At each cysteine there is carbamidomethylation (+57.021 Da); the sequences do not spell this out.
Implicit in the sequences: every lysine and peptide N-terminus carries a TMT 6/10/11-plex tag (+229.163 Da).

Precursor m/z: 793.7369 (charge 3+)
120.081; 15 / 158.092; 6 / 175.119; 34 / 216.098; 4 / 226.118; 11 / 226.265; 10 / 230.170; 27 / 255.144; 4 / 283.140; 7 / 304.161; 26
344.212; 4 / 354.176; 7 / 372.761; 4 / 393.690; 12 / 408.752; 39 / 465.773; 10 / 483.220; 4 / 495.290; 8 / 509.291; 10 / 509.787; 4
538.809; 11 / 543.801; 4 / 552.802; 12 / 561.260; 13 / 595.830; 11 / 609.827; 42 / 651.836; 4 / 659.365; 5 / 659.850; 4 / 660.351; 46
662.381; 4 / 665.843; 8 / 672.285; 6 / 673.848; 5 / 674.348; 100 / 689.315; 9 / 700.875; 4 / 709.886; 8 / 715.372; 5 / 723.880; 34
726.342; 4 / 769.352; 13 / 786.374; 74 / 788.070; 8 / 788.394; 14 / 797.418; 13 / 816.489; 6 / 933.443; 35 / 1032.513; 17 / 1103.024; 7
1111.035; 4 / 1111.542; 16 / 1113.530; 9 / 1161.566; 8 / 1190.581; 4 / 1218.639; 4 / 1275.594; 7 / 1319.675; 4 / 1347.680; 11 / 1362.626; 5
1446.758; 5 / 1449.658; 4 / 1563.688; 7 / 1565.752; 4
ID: NKDNSSNEVFPQGAEER (confidence 0.99)
Modified residues: only the fixed ones | Monoisotopic mass: 2378.1868 Da | Mass error: +0.9 ppm | Bonds covered: 13 of 16 | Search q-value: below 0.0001 | Protein: Vezatin (VEZT, Q9HBM0) | Protein positions: 673-689 | Observed mass: 2378.189 Da
Explained peaks: 120.081 immonium F | 158.092 y1-NH3 | 175.119 y1 | 226.118 int PQ | 230.170 tag ion | 283.140 int PQG | 304.161 y2 | 344.212 b1 | 354.176 int PQGA | 393.690 y7++ | 408.752 b3++ | 465.773 b4++ | 483.220 int PQGAE | 509.291 b5++ | 543.801 b6-H2O++ | 552.802 b6++ | 561.260 y5 | 609.827 b7++ | 665.843 b8-NH3++ | 672.285 y6-NH3 | 674.348 b8++ | 689.315 y6 | 715.372 b9-NH3++ | 723.880 b9++ | 769.352 y7-NH3 | 786.374 y7 | 788.070 prec-NH3+++ | 797.418 b10++ | 816.489 b3 | 933.443 y8 | 1032.513 y9 | 1161.566 y10 | 1218.639 b7 | 1275.594 y11 | 1347.680 b8 | 1362.626 y12 | 1446.758 b9 | 1449.658 y13 | 1563.688 y14

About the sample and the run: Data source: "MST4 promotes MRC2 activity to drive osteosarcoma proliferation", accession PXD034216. Material from Homo sapiens was analysed. Experimental condition: strain: SaOS-2; material: osteosarcoma cells; tmt mix: MST4 overexpression and empty vector control, three replicates each. The enzyme used for digestion was trypsin. MS instrument: Orbitrap Fusion | fragmentation: HCD.